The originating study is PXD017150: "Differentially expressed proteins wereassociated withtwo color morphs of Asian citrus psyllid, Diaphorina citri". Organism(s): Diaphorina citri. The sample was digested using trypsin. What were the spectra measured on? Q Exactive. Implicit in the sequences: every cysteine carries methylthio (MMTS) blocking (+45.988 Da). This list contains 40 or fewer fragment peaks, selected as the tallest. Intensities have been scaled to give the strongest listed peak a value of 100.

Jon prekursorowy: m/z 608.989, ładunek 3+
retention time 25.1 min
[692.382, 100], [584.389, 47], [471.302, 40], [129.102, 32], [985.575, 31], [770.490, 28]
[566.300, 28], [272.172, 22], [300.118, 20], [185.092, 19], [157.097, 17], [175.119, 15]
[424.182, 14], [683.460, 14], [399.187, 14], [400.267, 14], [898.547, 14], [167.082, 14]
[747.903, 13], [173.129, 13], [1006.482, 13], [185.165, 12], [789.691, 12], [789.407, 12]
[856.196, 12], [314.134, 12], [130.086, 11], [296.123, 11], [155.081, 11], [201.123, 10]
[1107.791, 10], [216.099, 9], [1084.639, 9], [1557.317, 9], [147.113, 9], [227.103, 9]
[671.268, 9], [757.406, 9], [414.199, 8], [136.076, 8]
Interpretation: AGPSEPSDVSQSVIAKPR
Chance of being right: 99%
Formula: C77H129N23O28
Calculated mass: 1823.9377 Da
Explained intensity: 74%
Bonds covered: 12 of 17
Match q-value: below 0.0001
Protein: LOW QUALITY PROTEIN: twitchin-like (LOC103512392, A0A3Q0IZK0)
Species: Diaphorina citri
Neutral mass: 1823.945 Da
Order not fixed by the main ion series: A1-G2, P3-E5, P6-D8
Fragment annotation: 692.382 (y13 2+), 584.389 (y5), 471.302 (y4), 985.575 (y9), 770.490 (y7), 566.300 (y16 3+), 272.172 (y2), 300.118 (PSD internal), 185.092 (PS internal), 157.097 (PS-CO internal), 175.119 (y1), 424.182 (b5-H2O), 683.460 (y6), 399.187 (PSDV internal), 400.267 (y3), 898.547 (y8), 167.082 (PS-H2O internal), 747.903 (y14-H2O 2+), 314.134 (PSE internal), 296.123 (PSE-H2O internal), 155.081 (GP internal), 216.099 (SQ internal), 1084.639 (y10), 227.103 (EP internal)